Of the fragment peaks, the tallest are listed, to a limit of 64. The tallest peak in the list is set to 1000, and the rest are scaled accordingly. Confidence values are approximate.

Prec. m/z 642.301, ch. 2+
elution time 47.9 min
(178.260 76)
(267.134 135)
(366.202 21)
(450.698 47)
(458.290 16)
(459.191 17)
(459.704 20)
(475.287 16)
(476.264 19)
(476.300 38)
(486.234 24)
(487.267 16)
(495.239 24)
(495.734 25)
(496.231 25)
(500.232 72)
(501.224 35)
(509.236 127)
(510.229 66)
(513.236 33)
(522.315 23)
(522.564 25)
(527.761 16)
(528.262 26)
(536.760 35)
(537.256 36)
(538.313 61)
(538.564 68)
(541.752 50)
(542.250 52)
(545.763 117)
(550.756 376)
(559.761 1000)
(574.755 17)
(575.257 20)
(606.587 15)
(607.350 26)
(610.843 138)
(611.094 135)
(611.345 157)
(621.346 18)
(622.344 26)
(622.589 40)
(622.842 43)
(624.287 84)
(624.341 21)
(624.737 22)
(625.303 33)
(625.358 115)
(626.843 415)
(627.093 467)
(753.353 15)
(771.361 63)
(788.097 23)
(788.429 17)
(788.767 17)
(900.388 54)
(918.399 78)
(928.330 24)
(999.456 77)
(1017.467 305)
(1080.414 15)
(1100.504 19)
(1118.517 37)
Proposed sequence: EEQRVEM(+15.99)VTF (90%)
Mods: oxidation on M7 | Molecular formula: C54H86N14O20S | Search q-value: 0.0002 | Protein match: Protein TAMALIN (TAMALIN, Q7Z6J2) | Position in protein: 125-134 | Taxon: Homo sapiens | Precursor neutral mass: 1282.587 Da | Residues the ladder does not order: E1-E6
Fragment assignments: {"267.134": "y2", "366.202": "y3", "513.236": "y4", "771.361": "b6", "918.399": "b7", "459.704": "b7(2+)", "1017.467": "b8", "509.236": "b8(2+)", "1118.517": "b9", "559.761": "b9(2+)", "753.353": "b6-18", "900.388": "b7-18", "450.698": "b7-18(2+)", "999.456": "b8-18", "500.232": "b8-18(2+)", "1100.504": "b9-18", "550.756": "b9-18(2+)"}

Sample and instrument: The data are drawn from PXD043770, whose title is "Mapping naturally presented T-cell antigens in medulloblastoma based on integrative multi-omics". The sample was obtained from Homo sapiens. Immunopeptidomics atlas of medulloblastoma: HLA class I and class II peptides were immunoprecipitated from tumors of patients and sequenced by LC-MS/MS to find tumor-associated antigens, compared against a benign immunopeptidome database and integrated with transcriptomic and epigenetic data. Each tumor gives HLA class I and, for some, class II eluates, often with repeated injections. Experimental condition: material: brain tumor tissue; clinical group: medulloblastoma; extract: HLA class I immunoprecipitation (W6/32). No digest: the peptides were measured without adding a protease. For these measurements the instrument was Orbitrap Fusion Lumos and fragmentation was done by CID.